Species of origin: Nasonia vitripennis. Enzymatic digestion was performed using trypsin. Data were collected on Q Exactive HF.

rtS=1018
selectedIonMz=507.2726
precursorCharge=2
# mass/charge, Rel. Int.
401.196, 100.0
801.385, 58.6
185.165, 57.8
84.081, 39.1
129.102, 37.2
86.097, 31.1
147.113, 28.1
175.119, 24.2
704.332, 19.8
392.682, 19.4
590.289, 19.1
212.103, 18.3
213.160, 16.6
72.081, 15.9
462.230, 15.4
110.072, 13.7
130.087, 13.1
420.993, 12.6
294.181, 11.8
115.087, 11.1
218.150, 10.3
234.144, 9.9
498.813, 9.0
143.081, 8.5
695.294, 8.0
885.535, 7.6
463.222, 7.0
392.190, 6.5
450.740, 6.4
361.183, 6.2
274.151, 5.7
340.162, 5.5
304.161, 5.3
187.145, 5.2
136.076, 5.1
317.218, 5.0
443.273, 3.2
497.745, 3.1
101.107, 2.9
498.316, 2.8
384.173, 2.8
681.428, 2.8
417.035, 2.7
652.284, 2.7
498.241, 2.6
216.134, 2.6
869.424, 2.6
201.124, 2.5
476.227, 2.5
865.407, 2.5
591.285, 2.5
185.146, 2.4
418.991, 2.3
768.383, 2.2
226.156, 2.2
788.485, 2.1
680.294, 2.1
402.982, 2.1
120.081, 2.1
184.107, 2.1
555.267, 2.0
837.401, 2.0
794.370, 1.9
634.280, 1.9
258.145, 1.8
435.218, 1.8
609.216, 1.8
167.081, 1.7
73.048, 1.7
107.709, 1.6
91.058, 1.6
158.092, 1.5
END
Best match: LVPNQTADR
Confidence: 99%
Modifications: none
Theoretical neutral mass: 1012.5302 Da
Share of listed intensity explained: 55%
Backbone bonds with an ion: 6 of 8
Residues whose order the peaks leave open: L1-V2, A7-D8
Peak identities:
| m/z | ion |
|---|---|
| 175.119 | y1 |
| 361.183 | y3 |
| 462.230 | y4 |
| 590.289 | y5 |
| 704.332 | y6 |
| 801.385 | y7 |
| 401.196 | y7^2 |
| 213.160 | b2 |
| 158.092 | y1-NH3 |
| 392.190 | y7-H2O^2 |
| 392.682 | y7-NH3^2 |
| 185.165 | a2 |
| 184.107 | int PN-CO |
| 212.103 | int PN |
| 340.162 | int PNQ |
| 72.081 | Imm-V |
| 86.097 | Imm-L/I |